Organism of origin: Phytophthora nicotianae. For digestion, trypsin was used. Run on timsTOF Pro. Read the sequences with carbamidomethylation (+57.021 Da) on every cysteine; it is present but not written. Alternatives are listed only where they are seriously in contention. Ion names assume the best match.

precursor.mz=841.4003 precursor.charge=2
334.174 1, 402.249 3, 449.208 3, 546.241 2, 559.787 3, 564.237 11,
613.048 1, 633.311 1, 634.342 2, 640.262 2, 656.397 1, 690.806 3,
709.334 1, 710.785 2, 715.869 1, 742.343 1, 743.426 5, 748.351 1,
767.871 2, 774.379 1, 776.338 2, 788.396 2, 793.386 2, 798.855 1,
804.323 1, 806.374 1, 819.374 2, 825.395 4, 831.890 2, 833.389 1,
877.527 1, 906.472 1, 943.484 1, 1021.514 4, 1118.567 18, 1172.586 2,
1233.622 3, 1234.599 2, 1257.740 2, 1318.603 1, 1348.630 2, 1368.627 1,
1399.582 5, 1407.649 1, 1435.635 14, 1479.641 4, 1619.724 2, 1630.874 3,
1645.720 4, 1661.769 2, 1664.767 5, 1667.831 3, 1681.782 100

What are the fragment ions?
402.249 → y3 +VQR
743.426 → y6 +NNL
906.472 → y7 +Y
1021.514 → y8 +D
1118.567 → y9 +P
559.787 → y9^2
1348.630 → y11 +DD
1435.635 → y12 +S
767.871 → y13^2 +V
334.174 → b3 +FVS
449.208 → b4 +D
564.237 → b5 +D
709.334 → y12-H2O^2

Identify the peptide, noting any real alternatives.
* FVSDDPDYNNLVQR [0.99]

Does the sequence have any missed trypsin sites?
None were missed.